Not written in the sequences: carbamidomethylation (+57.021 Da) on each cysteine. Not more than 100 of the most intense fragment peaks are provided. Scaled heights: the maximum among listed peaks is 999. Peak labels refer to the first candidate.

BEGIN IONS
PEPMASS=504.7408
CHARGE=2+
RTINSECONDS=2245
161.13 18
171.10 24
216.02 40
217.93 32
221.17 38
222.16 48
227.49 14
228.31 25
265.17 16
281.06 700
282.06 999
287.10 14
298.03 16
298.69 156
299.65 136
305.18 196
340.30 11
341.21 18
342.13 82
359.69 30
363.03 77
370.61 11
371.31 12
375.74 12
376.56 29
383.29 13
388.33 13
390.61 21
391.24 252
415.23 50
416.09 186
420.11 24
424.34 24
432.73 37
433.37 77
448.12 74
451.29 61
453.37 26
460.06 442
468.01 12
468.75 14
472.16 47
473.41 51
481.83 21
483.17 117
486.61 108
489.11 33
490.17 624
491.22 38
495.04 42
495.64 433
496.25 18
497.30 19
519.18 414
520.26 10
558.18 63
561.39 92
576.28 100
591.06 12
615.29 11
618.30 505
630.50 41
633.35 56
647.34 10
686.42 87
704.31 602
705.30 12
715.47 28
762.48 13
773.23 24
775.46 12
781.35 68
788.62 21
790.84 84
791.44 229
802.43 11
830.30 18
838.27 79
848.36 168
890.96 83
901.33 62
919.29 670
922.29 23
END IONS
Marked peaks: 305.18 y(4) | 490.17 y(7) | 561.39 y(8) | 618.30 y(9) | 781.35 y(10) | 838.27 y(11) | 171.10 b(2) | 391.24 b(4) | 448.12 b(5) | 519.18 b(6) | 576.28 b(7) | 633.35 b(8) | 704.31 b(9) | 791.44 b(10) | 848.36 b(11) | 919.29 b(12) | 415.23 y(6)-H2O | 472.16 y(7)-H2O | 558.18 b(7)-H2O | 686.42 b(9)-H2O | 901.33 b(12)-H2O | 495.64 p-H2O²⁺ | 520.26 b(6) 13C | 705.30 b(9) 13C
Peptide call: GIGYGAGGASGAA - near certain, 99%
PTMs: none
Cleavages seen: 11 of 12
Protein: Major ampullate spidroin 3B variant 1 (MaSp3B1, A0A8X6QY90)
Protein's organism: Nephila pilipes
Measured neutral mass: 1007.467 Da
Order taken from the database: G1-I2

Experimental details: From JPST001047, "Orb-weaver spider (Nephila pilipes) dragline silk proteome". The sample derives from Nephila pilipes. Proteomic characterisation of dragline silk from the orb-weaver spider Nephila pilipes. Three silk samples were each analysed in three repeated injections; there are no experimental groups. The sample: material: dragline silk. Proteolytic enzyme: trypsin. These spectra were measured on LTQ Orbitrap. Fragment tolerance: 0.5 m/z.